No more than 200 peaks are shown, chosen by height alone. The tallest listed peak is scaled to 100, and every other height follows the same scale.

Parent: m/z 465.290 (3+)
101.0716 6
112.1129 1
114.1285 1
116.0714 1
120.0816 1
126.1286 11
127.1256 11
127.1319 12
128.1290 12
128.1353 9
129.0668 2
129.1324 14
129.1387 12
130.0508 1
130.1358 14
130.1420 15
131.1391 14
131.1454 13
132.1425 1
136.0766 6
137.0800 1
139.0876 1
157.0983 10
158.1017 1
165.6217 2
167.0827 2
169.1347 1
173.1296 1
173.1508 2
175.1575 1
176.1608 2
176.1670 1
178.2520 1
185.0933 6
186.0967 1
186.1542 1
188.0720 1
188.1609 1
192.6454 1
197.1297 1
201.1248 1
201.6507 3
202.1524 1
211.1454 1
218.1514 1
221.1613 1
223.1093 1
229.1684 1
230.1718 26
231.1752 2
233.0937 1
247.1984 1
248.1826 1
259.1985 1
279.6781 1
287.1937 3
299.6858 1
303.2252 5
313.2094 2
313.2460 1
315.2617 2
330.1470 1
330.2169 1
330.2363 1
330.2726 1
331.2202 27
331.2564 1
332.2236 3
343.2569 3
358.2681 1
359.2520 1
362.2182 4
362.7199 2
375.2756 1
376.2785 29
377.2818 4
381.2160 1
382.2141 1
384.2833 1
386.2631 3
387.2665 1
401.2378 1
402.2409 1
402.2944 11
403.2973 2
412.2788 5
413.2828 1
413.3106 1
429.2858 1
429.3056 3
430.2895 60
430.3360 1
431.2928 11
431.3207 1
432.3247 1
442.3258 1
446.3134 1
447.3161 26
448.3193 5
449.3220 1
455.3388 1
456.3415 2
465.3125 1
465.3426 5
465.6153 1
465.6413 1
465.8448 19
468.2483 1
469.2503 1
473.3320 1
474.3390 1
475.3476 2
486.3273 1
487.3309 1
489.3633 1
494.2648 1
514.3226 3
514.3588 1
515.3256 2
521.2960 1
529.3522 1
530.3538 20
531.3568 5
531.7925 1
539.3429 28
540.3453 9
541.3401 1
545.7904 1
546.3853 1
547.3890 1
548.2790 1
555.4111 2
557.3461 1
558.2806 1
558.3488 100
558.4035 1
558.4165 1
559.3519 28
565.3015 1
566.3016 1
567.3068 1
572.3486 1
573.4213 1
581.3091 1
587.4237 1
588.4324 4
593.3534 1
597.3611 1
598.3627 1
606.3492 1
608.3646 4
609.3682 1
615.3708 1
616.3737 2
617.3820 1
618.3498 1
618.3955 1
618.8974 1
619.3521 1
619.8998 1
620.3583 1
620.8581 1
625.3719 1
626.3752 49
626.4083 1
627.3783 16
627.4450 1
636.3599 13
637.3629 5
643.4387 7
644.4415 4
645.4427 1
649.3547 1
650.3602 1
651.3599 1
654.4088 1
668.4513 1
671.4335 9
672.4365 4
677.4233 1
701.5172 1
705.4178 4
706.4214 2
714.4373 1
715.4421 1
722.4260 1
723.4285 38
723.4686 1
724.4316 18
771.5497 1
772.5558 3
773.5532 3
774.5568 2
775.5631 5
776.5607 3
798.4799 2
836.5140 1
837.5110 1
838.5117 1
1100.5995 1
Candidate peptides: {"[+229.1629]-TVQIPSYK[+229.1629]": 0.99}
Modifications: a TMT 6/10/11-plex tag on the N-terminus and a TMT 6/10/11-plex tag on K8 | Formula: C59[13C]8H110N12[15N]2O17 | Monoisotopic mass: 1392.8382 Da | Share of listed intensity explained: 78% | Bond coverage: 7 of 7 | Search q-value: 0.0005 | Protein: DUF881 domain-containing protein (Dhaf_0148, B8FZD3) | Observed mass: 1392.848 Da
Peak identities: 101.0716 Q immonium, 126.1286 reporter ion, 127.1256 reporter ion, 127.1319 reporter ion, 128.1290 reporter ion, 128.1353 reporter ion, 129.1324 reporter ion, 129.1387 reporter ion, 130.1358 reporter ion, 130.1420 reporter ion, 131.1391 reporter ion, 131.1454 reporter ion, 132.1425 reporter ion M+1, 136.0766 Y immonium, 137.0800 Y immonium M+1, 157.0983 internal PS-CO, 158.1017 internal PS-CO M+1, 167.0827 internal PS-H2O, 185.0933 internal PS, 186.0967 internal PS M+1, 211.1454 internal IP, 230.1718 whole tag, 231.1752 whole tag M+1, 303.2252 a1, 331.2202 b1, 332.2236 b1 M+1, 358.2681 y1-H2O, 359.2520 y1-NH3, 362.2182 y4++, 362.7199 y4++ M+1, 376.2785 y1, 377.2818 y1 M+1, 402.2944 a2, 403.2973 a2 M+1, 412.2788 b2-H2O, 413.2828 b2-H2O M+1, 430.2895 b2, 431.2928 b2 M+1, 530.3538 a3, 531.3568 a3 M+1, 539.3429 y2, 540.3453 y2 M+1, 558.3488 b3, 559.3519 b3 M+1, 608.3646 y3-H2O, 609.3682 y3-H2O M+1, 626.3752 y3, 627.3783 y3 M+1, 643.4387 a4, 644.4415 a4 M+1, 645.4427 a4 M+2, 654.4088 b4-NH3, 671.4335 b4, 672.4365 b4 M+1, 705.4178 y4-H2O, 706.4214 y4-H2O M+1, 723.4285 y4, 724.4316 y4 M+1, 836.5140 y5, 837.5110 b6-H2O, 838.5117 b6-H2O M+1

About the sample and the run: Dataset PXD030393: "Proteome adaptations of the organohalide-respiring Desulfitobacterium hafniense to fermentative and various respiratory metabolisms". Sample: Desulfitobacterium hafniense DCB-2. Experimental condition: strain: DCB-2; material: cells; extract: OFF-Gel peptide fraction; fraction: 12. Digestion was done with trypsin. The mass spectrometer used was Orbitrap Fusion Lumos, with HCD as the fragmentation method.